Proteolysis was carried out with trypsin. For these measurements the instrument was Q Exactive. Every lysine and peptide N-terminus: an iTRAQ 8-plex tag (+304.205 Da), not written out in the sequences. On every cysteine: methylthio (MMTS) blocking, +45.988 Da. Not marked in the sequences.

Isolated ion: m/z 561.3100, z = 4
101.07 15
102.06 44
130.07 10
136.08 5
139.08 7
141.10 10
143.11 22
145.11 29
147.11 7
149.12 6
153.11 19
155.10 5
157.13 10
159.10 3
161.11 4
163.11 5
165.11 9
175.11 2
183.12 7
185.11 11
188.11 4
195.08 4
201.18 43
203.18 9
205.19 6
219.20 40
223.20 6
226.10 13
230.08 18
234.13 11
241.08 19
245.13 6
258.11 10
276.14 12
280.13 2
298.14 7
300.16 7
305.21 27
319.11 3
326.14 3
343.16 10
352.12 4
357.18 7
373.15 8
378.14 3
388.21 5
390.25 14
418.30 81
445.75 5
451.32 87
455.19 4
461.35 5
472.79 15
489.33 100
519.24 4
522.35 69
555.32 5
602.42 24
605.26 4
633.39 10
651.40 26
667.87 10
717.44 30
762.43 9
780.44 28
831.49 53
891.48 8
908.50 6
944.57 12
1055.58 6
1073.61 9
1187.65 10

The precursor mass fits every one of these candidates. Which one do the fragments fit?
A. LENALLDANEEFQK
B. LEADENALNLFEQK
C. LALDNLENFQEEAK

C fits best. Count of matched b and y ions: 3 for A, 2 for B and 14 for C.

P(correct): 99%
Fragment annotation: {"451.32": "y1", "522.35": "y2", "651.40": "y3", "780.44": "y4", "908.50": "y5", "1055.58": "y6", "418.30": "b1", "489.33": "b2", "602.42": "b3", "717.44": "b4", "831.49": "b5", "944.57": "b6", "1073.61": "b7", "1187.65": "b8", "633.39": "y3-H2O", "762.43": "y4-H2O", "891.48": "y5-NH3", "445.75": "y5-H2O^2+", "258.11": "int QE", "276.14": "int FQ", "300.16": "int ALD", "343.16": "int LDN", "357.18": "int NLE", "305.21": "whole tag"}